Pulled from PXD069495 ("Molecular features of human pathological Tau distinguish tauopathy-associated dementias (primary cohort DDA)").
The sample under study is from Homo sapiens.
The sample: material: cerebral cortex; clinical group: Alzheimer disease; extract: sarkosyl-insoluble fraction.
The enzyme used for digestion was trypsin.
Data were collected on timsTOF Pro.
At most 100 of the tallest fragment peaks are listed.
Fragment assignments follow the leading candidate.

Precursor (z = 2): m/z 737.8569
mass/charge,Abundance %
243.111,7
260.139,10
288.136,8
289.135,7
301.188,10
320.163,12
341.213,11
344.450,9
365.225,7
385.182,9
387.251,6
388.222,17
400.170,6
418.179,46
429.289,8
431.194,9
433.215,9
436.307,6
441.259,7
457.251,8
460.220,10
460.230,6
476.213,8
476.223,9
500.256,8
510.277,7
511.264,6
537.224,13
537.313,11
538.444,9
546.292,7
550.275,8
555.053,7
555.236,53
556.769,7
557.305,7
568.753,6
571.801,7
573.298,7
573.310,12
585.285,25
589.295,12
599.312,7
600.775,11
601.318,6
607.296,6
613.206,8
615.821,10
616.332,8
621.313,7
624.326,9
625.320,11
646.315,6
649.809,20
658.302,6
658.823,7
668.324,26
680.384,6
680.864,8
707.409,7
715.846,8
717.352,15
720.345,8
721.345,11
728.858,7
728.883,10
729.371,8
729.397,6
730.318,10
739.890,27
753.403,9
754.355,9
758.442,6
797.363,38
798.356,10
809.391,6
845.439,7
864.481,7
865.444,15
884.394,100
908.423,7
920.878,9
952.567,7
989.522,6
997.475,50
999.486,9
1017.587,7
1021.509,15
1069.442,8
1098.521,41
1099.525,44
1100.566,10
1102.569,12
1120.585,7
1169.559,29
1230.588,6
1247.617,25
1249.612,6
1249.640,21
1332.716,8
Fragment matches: 418.179 y3; 555.236 y4; 668.324 y5; 797.363 y6; 884.394 y7; 997.475 y8; 1098.521 y9; 1169.559 y10; 585.285 y10 2+; 658.823 y11 2+; 400.170 y3-H2O; 537.224 y4-H2O; 649.809 y11-H2O 2+; 288.136 b3-H2O; 460.220 b5-H2O; 573.298 b6-H2O; 607.296 b11-H2O 2+; 728.858 precursor-H2O 2+; 320.163 int TFA; 1099.525 y9 13C
Call: GTFATLSELHC[Propionamide]D[Dehydrated]K
Confidence in the match: highly likely, 85%
Other contenders: something unlisted (less likely, 15%)
Formula: C64H99N17O21S | Cleavages seen: 9 of 12 | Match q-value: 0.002 | Protein: Hemoglobin subunit beta (HBB, P68871) | Residues: 84-96 | Species: Homo sapiens | Order not shown by the fragments: G1-T2, C11-K13